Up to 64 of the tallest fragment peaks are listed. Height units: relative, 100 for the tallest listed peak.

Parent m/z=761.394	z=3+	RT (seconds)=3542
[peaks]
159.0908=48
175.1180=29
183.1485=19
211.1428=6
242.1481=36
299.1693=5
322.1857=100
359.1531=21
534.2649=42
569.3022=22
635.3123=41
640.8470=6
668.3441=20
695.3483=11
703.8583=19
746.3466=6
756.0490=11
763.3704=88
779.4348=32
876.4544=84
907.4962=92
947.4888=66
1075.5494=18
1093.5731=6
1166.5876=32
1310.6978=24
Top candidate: VDRPTPLQWNQAIQTPDFR (0.99)
PTMs: none | Calculated mass: 2281.1604 Da | Share of listed intensity explained: 89% | Backbone bonds with an ion: 12 of 18 | Residues the ladder does not order: V1-T5, P6-L7, P16-D17
Peak labels: 159.0908 = W immonium, 175.1180 = y1, 183.1485 = internal-PL-CO, 211.1428 = internal-PL, 242.1481 = internal-LQ, 322.1857 = y2, 534.2649 = y4, 569.3022 = b5, 635.3123 = y5, 668.3441 = b11 2+, 695.3483 = b12-NH3 2+, 703.8583 = b12 2+, 746.3466 = y6-NH3, 763.3704 = y6, 779.4348 = b7, 876.4544 = y7, 907.4962 = b8, 947.4888 = y8, 1075.5494 = y9, 1093.5731 = b9

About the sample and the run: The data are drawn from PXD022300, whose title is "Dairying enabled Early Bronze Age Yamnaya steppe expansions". The sample: organism: Homo sapiens; material: dental calculus (ancient). The digest was prepared with trypsin. MS instrument: Q Exactive HF.